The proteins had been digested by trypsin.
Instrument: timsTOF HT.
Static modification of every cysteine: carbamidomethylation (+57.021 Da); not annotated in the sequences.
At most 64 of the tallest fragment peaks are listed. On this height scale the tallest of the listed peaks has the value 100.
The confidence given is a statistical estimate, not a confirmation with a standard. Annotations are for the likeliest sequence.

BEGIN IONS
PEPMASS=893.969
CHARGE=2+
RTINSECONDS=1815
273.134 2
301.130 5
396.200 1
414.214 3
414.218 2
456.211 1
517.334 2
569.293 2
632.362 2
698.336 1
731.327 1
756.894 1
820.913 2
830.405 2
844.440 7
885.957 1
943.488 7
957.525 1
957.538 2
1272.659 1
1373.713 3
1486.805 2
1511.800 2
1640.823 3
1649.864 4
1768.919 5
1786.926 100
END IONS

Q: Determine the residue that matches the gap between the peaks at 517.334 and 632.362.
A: For a gap of 115.028, the match is aspartate (D), with residue mass 115.027.

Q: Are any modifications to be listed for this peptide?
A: No, nothing to report.

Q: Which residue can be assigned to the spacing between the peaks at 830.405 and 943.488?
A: Gap: 113.083 | Match: leucine or isoleucine (L/I) | Residue mass: 113.084

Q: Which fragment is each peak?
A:
273.134 a2
301.130 b2
396.200 b3-H2O
414.214 b3
456.211 internal PDDK
517.334 y4
569.293 internal PDDKI
632.362 y5
698.336 internal PDDKIE
820.913 b14^2
830.405 b7
844.440 y7
943.488 b8
957.525 y8
1272.659 y11
1373.713 y12
1486.805 y13
1640.823 b14
1649.864 y14
1786.926 parent

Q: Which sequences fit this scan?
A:
1) HYITSEVLPDDKIEK (confidence 99%)

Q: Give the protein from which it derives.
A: oligopeptidase A (D1632_06340, A0A3M7LB48), residues 516 to 530 (not unique: other genes encoding it, 1).

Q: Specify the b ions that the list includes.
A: b2, b3, b7, b8 and b14.

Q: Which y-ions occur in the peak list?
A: y4, y5, y7, y8, y11, y12, y13 and y14.